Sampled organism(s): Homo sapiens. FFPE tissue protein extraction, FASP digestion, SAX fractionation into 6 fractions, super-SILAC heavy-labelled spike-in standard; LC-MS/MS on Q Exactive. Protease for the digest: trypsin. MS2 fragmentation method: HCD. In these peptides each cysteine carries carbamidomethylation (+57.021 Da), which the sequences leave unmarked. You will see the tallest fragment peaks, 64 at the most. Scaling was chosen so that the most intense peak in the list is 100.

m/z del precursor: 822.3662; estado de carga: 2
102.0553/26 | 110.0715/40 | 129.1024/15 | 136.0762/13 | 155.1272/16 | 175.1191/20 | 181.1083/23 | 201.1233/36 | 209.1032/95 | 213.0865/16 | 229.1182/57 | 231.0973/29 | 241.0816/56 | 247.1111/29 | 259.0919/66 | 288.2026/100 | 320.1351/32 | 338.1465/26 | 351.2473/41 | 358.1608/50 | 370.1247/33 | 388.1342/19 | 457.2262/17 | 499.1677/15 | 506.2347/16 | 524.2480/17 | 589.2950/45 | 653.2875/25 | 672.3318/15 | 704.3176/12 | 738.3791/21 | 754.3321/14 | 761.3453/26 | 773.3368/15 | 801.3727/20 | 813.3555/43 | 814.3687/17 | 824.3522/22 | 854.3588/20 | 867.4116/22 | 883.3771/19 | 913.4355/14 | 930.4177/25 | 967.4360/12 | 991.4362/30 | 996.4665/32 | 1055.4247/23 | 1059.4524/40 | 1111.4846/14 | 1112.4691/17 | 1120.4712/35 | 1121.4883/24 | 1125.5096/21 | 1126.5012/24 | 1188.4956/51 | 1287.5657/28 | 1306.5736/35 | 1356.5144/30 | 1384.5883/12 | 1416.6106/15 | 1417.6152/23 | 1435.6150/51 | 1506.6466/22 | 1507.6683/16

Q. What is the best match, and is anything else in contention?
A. HAESVETEGN[Deamidated]GEDLR - almost certain, 99%

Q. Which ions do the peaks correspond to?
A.
mz,ion
102.0553,E immonium
110.0715,H immonium
175.1191,y1
181.1083,a2
201.1233,internal-VE-CO
209.1032,b2
213.0865,internal-ET-H2O
229.1182,internal-VE
231.0973,internal-ET
288.2026,y2
320.1351,b3-H2O
338.1465,b3
358.1608,internal-EDL
506.2347,b5-H2O
524.2480,b5
589.2950,y5
653.2875,b6
704.3176,y6
754.3321,b7
761.3453,y7
813.3555,prec-H2O^2+
883.3771,b8
991.4362,y9
1055.4247,b10
1120.4712,y10
1306.5736,y12
1356.5144,b13
1417.6152,y13-H2O
1435.6150,y13
1506.6466,y14

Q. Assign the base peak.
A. m/z 288.2026 is y2: the last 2 residues (LR), charge 1+.

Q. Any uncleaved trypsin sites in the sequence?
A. No missed sites.

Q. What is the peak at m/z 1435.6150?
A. m/z 1435.6150 corresponds to y13, i.e. the last 13 residues (ESVETEGNGEDLR), charge 1+.

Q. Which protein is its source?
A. RWD domain-containing protein 2A (RWDD2A, Q9UIY3), residues 223 to 237.